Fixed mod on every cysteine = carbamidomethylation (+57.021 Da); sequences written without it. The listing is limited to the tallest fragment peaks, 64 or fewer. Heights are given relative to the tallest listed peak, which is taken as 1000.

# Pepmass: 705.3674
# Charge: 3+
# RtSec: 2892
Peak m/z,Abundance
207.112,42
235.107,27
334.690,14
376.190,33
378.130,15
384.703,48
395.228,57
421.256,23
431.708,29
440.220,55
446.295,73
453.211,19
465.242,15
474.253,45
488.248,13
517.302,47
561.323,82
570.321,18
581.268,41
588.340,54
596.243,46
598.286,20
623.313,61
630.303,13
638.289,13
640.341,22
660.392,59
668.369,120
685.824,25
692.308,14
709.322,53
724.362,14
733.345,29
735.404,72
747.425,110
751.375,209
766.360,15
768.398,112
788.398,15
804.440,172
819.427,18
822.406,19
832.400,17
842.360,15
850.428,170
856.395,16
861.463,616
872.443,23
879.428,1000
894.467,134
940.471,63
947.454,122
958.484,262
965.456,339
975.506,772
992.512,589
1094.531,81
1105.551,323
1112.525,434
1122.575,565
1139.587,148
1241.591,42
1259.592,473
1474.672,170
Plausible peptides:
- GLLHSDQQLFNGGSVDSIVK 99%
PTMs: none
Formula: C92H148N26O31
Precursor error: -0.0 ppm
Residues the ladder does not order: G1-H4, S5-D6, S17-K20
Annotation: 879.428 b8, 975.506 y10, 861.463 y9, 992.512 b9, 1122.575 y11, 1105.551 y11-NH3, 958.484 y10-NH3, 751.375 b7, 804.440 y8, 1139.587 b10, 747.425 y7, 561.323 y5, 446.295 y4, 623.313 b6, 660.392 y6, 440.220 b8^2+, 376.190 b7^2+, 431.708 b8-NH3^2+, 421.256 b4, 453.211 internal LHSD, 488.248 b9-NH3^2+

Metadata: Peptides were produced with trypsin as the protease. The instrument used was Q Exactive.